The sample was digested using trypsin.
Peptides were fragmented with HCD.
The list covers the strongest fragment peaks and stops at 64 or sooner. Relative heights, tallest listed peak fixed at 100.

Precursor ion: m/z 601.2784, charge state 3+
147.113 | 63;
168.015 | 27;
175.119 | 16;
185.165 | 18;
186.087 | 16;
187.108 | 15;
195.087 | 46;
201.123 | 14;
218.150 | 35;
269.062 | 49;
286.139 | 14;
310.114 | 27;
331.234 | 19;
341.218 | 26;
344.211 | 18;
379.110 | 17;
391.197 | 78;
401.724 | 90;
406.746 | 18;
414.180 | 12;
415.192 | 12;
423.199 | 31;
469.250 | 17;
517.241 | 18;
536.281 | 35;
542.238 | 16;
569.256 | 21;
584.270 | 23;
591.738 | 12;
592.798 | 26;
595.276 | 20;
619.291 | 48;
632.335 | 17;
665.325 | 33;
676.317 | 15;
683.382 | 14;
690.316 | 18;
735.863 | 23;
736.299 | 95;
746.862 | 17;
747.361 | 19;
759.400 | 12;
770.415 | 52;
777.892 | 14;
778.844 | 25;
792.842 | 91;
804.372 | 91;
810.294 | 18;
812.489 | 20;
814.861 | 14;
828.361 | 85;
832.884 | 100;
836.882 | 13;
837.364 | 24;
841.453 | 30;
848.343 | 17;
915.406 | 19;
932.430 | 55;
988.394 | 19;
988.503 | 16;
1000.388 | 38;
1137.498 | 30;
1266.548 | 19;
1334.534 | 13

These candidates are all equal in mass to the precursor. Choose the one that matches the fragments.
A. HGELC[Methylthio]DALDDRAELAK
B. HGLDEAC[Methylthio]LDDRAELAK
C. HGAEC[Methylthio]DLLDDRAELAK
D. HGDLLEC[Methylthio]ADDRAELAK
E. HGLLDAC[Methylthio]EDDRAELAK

D fits best. In terms of matched b and y ions, the counts are 12 for A, 14 for B, 12 for C, 22 for D and 14 for E.

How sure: high
What each peak is: y15^2 at 832.884; b13^2 at 736.299; b14^2 at 792.842; y14^2 at 804.372; y7^2 at 401.724; b15^2 at 828.361; y1 at 147.113; b2 at 195.087; b9 at 1000.388; b5 at 536.281; y2 at 218.150; b6 at 665.325; b4 at 423.199; y10 at 1137.498; b3 at 310.114; y10^2 at 569.256; precursor-18^3 at 595.276; y3 at 331.234; y13^2 isotope at 747.361; y11 at 1266.548; y6^2 at 344.211; y12^2 at 690.316; y13^2 at 746.862; y9 at 988.503; int GDL at 286.139; y2-17 at 201.123